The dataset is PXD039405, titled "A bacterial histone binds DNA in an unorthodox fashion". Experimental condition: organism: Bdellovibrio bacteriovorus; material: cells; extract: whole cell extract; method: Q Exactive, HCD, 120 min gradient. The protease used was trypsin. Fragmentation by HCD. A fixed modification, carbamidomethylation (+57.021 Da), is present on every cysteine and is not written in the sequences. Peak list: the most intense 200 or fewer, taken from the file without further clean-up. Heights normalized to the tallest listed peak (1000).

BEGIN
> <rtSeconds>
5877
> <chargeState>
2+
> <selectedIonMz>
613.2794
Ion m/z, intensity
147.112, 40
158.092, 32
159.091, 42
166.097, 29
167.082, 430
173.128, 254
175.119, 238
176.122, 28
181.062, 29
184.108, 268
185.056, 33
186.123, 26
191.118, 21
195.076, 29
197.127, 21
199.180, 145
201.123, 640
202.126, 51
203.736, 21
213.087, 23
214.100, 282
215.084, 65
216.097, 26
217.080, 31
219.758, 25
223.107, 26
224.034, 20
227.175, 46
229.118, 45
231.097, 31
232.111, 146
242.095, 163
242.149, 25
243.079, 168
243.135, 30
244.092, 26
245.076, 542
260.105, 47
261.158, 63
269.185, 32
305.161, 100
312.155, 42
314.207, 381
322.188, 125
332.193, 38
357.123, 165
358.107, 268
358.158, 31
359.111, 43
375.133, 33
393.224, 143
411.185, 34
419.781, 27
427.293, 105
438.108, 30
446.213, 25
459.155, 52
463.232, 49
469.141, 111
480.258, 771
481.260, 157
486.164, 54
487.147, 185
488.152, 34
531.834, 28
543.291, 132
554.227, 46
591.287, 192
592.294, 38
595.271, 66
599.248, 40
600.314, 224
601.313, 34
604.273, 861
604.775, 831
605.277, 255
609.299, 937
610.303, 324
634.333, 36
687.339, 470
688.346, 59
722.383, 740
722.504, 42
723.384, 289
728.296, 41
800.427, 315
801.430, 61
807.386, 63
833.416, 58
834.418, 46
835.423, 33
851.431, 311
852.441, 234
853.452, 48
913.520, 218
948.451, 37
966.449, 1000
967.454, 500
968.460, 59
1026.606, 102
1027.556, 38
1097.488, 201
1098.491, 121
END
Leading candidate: QMDELESAFR
Confidence: 0.99
Theoretical neutral mass: 1224.5445 Da | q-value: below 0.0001 | Protein: Acetyl-CoA carboxylase biotin carboxylase subunit (B9G79_00425, A0A1Z3N3U8) | Position in protein: 175-184 | Species: Bdellovibrio bacteriovorus | Order not shown by the fragments: none
Ion assignments:
158.092 y(1)-NH3
175.119 y(1)
176.122 y(1) M+1
217.080 internal-ES
232.111 a(2)
242.095 b(2)-H2O
243.079 b(2)-NH3
243.135 internal-EL
245.076 internal-DE
260.105 b(2)
305.161 y(2)-NH3
322.188 y(2)
357.123 b(3)-H2O
358.107 b(3)-NH3
359.111 b(3)-NH3 M+1
375.133 b(3)
393.224 y(3)
463.232 y(4)-NH3
480.258 y(4)
481.260 y(4) M+1
486.164 b(4)-H2O
487.147 b(4)-NH3
488.152 b(4)-NH3 M+1
591.287 y(5)-H2O
592.294 y(5)-H2O M+1
599.248 b(5)-H2O
604.273 parent-H2O²⁺
604.775 parent-H2O²⁺ M+1
605.277 parent-H2O²⁺ M+2
609.299 y(5)
610.303 y(5) M+1
722.383 y(6)
723.384 y(6) M+1
728.296 b(6)-H2O
833.416 y(7)-H2O
834.418 y(7)-H2O M+1
835.423 y(7)-H2O M+2
851.431 y(7)
852.441 y(7) M+1
853.452 y(7) M+2
948.451 y(8)-H2O
966.449 y(8)
967.454 y(8) M+1
968.460 y(8) M+2
1097.488 y(9)
1098.491 y(9) M+1
Likely also present: SILLLSGPNAGGK [z=2] - y(1) 147.112, b(2) 201.123, y(3) 261.158, b(3) 314.207, y(4) 332.193, b(4) 427.293, y(6) 543.291, y(7) 600.314, y(8) 687.339, y(9) 800.427